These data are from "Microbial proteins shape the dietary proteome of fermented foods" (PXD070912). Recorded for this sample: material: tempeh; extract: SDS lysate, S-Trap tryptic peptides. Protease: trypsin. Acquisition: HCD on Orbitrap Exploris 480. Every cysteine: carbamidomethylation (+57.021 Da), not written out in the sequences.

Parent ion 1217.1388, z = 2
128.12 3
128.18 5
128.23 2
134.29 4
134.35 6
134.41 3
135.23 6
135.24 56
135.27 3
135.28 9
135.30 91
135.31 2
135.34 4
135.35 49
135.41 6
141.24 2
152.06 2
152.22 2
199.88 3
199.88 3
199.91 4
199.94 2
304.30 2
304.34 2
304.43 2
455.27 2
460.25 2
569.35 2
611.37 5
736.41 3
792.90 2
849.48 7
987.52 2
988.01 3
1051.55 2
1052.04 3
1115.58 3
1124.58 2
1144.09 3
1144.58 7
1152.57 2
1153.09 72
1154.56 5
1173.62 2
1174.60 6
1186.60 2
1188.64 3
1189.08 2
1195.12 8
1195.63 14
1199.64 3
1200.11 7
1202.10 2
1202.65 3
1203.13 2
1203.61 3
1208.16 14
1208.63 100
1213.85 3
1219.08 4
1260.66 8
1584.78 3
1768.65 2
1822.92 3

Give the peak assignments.
- y4, 460.25
- y6 +YI, 736.41
- y7 +I, 849.48
- y11, 1260.66
- y16, 1822.92
- y19^2 +LRR, 1124.58
- b4, 455.27
- b5 +R, 611.37
- b10, 1173.62
- b14, 1584.78
- b14^2, 792.90
- b17^2 +IYI, 987.52
- b18^2 +Q, 1051.55
- b19^2 +Q, 1115.58
- b20^2 +G, 1144.09
- y10-NH3, 1186.60
- prec-NH3^2, 1208.63

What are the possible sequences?
NALRRPSYTNGPQEIYIQQGK
Confidence in the match: 99%
Competing matches: none

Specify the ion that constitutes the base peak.
The signal at m/z 1208.63 is annotated prec-NH3^2: the whole peptide after loss of ammonia.